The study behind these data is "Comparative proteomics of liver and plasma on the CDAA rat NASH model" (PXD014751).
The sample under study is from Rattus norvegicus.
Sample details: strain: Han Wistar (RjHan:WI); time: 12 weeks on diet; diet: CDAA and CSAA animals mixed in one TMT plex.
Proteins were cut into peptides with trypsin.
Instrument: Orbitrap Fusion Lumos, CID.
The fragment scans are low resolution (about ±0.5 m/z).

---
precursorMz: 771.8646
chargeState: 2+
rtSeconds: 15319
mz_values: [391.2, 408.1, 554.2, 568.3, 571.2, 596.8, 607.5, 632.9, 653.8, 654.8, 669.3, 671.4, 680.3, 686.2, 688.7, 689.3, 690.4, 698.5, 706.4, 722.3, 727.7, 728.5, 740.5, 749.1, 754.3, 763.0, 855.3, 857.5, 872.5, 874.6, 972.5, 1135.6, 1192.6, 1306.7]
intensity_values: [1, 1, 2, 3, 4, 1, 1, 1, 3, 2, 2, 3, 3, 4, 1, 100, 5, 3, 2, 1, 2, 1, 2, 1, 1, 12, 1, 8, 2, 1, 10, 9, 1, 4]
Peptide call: (tmt)-FFFWDYGNAF [firm]
Modifications: a TMT 6/10/11-plex tag on the N-terminus
Calculated mass: 1541.7182 Da
Intensity explained: 30%
Taxon: Rattus norvegicus
Precursor neutral mass: 1541.715 Da
Peak identities: 763.0 (parent-H2O++); 972.5 (b5); 1135.6 (b6); 857.5 (b4); 686.2 (y6); 1306.7 (b8); 571.2 (y5); 671.4 (b3); 554.2 (y5-NH3); 669.3 (y6-NH3); 1192.6 (b7)